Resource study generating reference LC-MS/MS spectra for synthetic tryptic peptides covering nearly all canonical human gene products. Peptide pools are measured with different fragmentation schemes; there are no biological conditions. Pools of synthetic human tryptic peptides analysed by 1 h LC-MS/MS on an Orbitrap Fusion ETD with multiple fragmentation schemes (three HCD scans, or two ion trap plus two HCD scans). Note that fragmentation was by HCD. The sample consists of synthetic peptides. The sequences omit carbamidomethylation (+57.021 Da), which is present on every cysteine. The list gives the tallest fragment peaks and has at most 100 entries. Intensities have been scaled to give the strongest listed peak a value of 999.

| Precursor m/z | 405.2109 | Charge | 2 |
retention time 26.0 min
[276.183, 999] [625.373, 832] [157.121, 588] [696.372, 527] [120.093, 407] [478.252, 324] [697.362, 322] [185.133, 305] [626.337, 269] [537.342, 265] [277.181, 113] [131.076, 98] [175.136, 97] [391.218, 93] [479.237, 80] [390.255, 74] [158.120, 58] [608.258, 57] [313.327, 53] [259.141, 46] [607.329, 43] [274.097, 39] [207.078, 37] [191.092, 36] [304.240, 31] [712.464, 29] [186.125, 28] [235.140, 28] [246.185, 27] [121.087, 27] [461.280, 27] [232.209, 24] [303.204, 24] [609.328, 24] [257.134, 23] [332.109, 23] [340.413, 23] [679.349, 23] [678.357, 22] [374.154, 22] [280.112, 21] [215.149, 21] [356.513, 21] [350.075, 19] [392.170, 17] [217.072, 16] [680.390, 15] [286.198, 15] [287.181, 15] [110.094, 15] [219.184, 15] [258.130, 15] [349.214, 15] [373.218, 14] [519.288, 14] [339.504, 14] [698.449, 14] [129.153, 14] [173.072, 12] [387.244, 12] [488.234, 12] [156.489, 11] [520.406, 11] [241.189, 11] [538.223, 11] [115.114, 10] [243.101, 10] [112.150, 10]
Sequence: LAFSDTR (confidence 0.60)
Explained peaks:
259.141	y2-NH3
608.258	y5-NH3